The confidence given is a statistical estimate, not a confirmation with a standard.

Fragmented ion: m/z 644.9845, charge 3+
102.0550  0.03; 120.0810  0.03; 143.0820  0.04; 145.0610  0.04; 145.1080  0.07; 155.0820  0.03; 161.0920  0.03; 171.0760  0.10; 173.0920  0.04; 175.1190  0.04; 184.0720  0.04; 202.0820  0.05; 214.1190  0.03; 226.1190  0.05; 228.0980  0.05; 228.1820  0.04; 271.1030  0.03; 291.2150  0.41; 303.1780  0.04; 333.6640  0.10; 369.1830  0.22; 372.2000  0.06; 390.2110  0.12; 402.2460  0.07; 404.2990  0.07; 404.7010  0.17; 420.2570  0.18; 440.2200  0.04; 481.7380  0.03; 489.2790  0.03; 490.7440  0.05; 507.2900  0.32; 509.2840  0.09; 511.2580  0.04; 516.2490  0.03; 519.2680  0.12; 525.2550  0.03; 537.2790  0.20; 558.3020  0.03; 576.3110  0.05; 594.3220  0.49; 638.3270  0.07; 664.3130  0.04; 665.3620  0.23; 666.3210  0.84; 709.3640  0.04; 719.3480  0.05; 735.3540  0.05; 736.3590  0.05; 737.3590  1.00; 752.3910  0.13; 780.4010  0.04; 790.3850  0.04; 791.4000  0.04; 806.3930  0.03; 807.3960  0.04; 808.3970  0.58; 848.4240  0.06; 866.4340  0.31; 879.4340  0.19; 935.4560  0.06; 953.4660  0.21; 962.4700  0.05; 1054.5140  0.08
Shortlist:
  (+144.10)-GTSFEAAATSGGSASSEK(+144.10): 0.99
Mods: an iTRAQ 4-plex tag on the N-terminus and an iTRAQ 4-plex tag on K18
Molecular formula: C74[13C]6H129N21[15N]2O32
Theoretical neutral mass: 1931.9316 Da
Explained intensity: 83%
Bonds covered: 15 of 17
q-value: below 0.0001
Protein's organism: Mus musculus
Residues the ladder does not order: G1-T2
Interpreted peaks: 291.2150 [y1], 420.2570 [y2], 507.2900 [y3], 594.3220 [y4], 665.3620 [y5], 752.3910 [y6], 866.4340 [y8], 953.4660 [y9], 1054.5140 [y10], 303.1780 [b2], 390.2110 [b3], 537.2790 [b4], 666.3210 [b5], 737.3590 [b6], 808.3970 [b7], 879.4340 [b8], 402.2460 [y2-H2O], 489.2790 [y3-H2O], 576.3110 [y4-H2O], 791.4000 [y7-H2O], 848.4240 [y8-H2O], 935.4560 [y9-H2O], 372.2000 [b3-H2O], 519.2680 [b4-H2O], 719.3480 [b6-H2O], 790.3850 [b7-H2O], 962.4700 [b9-H2O], 509.2840 [a4], 638.3270 [a5], 709.3640 [a6], 780.4010 [a7], 143.0820 [internal AA], 145.0610 [internal SG], 155.0820 [internal AT-H2O], 173.0920 [internal AT], 184.0720 [internal SGG-H2O], 202.0820 [internal SGG], 214.1190 [internal AAA], 102.0550 [immonium E], 120.0810 [immonium F], 145.1080 [tag ion]

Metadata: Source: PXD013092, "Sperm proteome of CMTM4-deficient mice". The origin of the sample is Mus musculus. Recorded for this sample: material: sperm; itraq mix: Cmtm4 knockout and wild type. Proteins were proteolysed with trypsin. Measured on Q Exactive.